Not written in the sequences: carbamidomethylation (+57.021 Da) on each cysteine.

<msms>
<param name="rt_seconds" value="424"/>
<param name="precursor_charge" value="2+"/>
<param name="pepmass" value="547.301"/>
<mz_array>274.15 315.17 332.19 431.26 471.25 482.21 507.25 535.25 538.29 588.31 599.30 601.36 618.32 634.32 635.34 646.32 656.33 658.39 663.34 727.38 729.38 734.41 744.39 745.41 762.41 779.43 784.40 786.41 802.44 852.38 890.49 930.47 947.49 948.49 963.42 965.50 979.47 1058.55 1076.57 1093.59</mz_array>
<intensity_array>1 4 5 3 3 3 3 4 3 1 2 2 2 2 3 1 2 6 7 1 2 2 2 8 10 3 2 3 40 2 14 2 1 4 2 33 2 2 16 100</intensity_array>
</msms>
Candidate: KYGSGGLVQGK
Estimated confidence: secure
Alternative assignments: nothing close
PTMs: none | Calculated mass: 1092.5928 Da | Matched intensity: 76% | Bond coverage: 8 of 10 | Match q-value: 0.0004 | Measured neutral mass: 1092.587 Da
Peak annotations: 332.19 y(3)+, 431.26 y(4)+, 601.36 y(6)+, 658.39 y(7)+, 745.41 y(8)+, 802.44 y(9)+, 965.50 y(10)+, 663.34 b(7)+, 762.41 b(8)+, 947.49 b(10)+, 315.17 y(3)-NH3+, 274.15 b(2)-H2O+, 646.32 b(7)-NH3+, 744.39 b(8)-H2O+, 930.47 b(10)-NH3+, 635.34 a(7)+, 734.41 a(8)+, 538.29 p-H2O++, 1093.59 p+

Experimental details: Proteins were cut into peptides with trypsin. The data come from timsTOF Pro.